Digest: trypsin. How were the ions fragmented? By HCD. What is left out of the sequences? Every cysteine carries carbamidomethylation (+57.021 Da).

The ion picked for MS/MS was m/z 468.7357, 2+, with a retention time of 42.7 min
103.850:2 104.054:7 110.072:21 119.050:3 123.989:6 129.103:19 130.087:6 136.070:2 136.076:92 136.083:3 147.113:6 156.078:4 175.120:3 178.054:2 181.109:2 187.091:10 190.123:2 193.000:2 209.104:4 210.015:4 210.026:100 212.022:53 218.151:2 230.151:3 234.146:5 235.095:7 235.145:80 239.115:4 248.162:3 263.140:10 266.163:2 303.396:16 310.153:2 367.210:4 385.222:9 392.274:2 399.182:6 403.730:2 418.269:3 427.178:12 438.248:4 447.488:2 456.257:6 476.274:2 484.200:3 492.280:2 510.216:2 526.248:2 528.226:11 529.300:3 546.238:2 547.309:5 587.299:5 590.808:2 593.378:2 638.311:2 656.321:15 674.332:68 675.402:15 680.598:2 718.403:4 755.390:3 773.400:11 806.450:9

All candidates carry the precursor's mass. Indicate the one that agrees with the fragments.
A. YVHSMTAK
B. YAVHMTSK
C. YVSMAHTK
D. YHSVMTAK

C, YVSMAHTK. Matched b and y ion counts: 5 for A, 3 for B, 8 for C and 3 for D.

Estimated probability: 99%
Peak identities:
immonium M: 104.054
immonium H: 110.072
y1-H2O: 129.103
y1-NH3: 130.087
immonium Y: 136.076
y1: 147.113
internal AH-CO: 181.109
internal AH: 209.104
y2-H2O: 230.151
a2: 235.145
internal HT: 239.115
y2: 248.162
b2: 263.140
internal AHT: 310.153
y3-H2O: 367.210
y3: 385.222
internal SMAH: 427.178
y4-H2O: 438.248
y4: 456.257
y5: 587.299
y6-H2O: 656.321
y6: 674.332
y7-H2O: 755.390
y7: 773.400
Probably mixed in: MMKETVAK [z=2] - y2 218.151, y4 418.269, y5 547.309, y6 675.402, y7 806.450